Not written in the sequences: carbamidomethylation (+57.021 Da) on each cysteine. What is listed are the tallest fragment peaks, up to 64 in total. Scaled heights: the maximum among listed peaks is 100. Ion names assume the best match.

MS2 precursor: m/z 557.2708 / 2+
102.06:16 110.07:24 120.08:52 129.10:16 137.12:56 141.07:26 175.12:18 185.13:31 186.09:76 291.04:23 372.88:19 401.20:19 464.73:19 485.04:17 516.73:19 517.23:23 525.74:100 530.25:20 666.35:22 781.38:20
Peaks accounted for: 185.13 [y1+]; 401.20 [y3+]; 530.25 [y4+]; 666.35 [y5+]; 781.38 [y6+]; 464.73 [y7++]; 186.09 [b2+]; 102.06 [E immonium]; 120.08 [F immonium]
Candidate: ANFDK(+8)ESER(+10) - 99%
Modifications: a heavy SILAC label on K5 and a heavy SILAC label on R9
Formula: C33[13C]12H70N8[15N]6O18
Mass error: +4.8 ppm
Explained intensity: 45%
Backbone bonds with an ion: 6 of 8
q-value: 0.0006
Residues the ladder does not order: A1-N2, S7-E8

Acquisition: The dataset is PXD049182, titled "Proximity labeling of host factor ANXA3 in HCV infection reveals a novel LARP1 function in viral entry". Experimental condition: organism: Homo sapiens; hepatitis C virus; strain: Huh7.5; material: cell lysate streptavidin pull-down; extract: biotinylated proteins, streptavidin enrichment, in-gel trypsin digest. Cleaved with trypsin. The peptide ions were fragmented by HCD; the mass spectrometer was Q Exactive.